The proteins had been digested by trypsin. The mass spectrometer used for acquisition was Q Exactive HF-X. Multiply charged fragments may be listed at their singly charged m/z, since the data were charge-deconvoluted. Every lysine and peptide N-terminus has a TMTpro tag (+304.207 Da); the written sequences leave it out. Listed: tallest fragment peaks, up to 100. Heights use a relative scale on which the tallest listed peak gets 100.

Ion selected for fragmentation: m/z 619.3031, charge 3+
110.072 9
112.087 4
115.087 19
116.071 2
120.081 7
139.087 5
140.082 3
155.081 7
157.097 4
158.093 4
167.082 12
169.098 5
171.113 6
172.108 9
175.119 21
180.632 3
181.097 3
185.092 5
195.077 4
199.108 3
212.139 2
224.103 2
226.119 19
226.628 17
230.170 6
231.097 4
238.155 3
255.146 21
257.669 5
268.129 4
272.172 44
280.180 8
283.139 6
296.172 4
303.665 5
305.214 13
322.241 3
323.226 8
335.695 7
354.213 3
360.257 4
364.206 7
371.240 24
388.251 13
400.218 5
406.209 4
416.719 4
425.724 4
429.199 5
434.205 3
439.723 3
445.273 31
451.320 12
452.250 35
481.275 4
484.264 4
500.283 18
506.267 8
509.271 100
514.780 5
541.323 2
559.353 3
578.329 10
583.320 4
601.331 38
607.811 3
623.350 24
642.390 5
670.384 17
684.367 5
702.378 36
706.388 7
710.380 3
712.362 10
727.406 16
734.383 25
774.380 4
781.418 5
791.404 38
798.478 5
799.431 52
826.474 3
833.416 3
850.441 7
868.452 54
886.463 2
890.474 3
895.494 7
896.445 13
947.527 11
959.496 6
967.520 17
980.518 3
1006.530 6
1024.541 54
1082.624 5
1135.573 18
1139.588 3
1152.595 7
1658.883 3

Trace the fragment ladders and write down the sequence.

The uncharged mass of the precursor at m/z 619.3031 (3+) is 1854.887 Da.

Series: y; read from: C-terminus; start: water plus a proton (19.018):
y1 175.119: +156.101 = R
y2 272.172: +97.053 = P
y3 371.240: +99.068 = V
y4 500.283: +129.043 = E
y5 601.331: +101.048 = T
y6 702.378: +101.047 = T
y7 799.431: +97.053 = P
From the last y ion up to MH+: 1056.46 = an unresolved gap

b fragments, read from the N-terminus, starting with one proton (1.007):
b1 452.250: +451.243 = M(+15.99) with the terminal +304.21
b2 509.271: +57.021 = G
b4 734.383: +225.112 = perhaps P + Q (order unknown)
b5 791.404: +57.021 = G
b6 890.474: +99.070 = V

b 890.474 plus y 799.431 differs from the neutral mass plus two protons by 167.00 = S(+79.97)

The steps fix M(ox)G(225.112 Da)GVS(ph)PTTEVPR, where a mass stands for residues that they leave open.

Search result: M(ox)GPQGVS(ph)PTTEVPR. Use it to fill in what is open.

225.112: PQ, 225.111 by calculation
Total: 1854.887 Da calculated, 1854.887 Da from the precursor.

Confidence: 0.99
Fragment matches: [(509.271, "b_2"), (1024.541, "y_10-98"), (868.452, "y_8-98"), (799.431, "y_7"), (272.172, "y_2"), (601.331, "y_5"), (791.404, "b_5"), (702.378, "y_6"), (452.250, "b_1"), (445.273, "b_2-64"), (734.383, "b_4"), (371.240, "y_3"), (175.119, "y_1"), (255.146, "y_2-17"), (226.119, "PQ internal"), (500.283, "y_4"), (967.520, "y_9-98"), (670.384, "b_4-64"), (727.406, "b_5-64"), (305.214, "cleaved tag"), (578.329, "a_3"), (155.081, "GP internal"), (1152.595, "y_11-98"), (706.388, "a_4"), (959.496, "b_7-98"), (171.113, "PT-28 internal"), (283.139, "GPQ internal"), (781.418, "y_7-18"), (684.367, "y_6-18"), (400.218, "y_7^2"), (429.199, "PTTE internal"), (158.093, "y_1-17"), (774.380, "b_5-17"), (112.087, "Imm-R-17"), (484.264, "y_9-98^2"), (157.097, "GV internal"), (583.320, "y_5-18"), (481.275, "a_2"), (231.097, "TE internal"), (199.108, "PT internal"), (826.474, "b_6-64"), (890.474, "b_6"), (181.097, "PT-18 internal"), (354.213, "y_3-17")]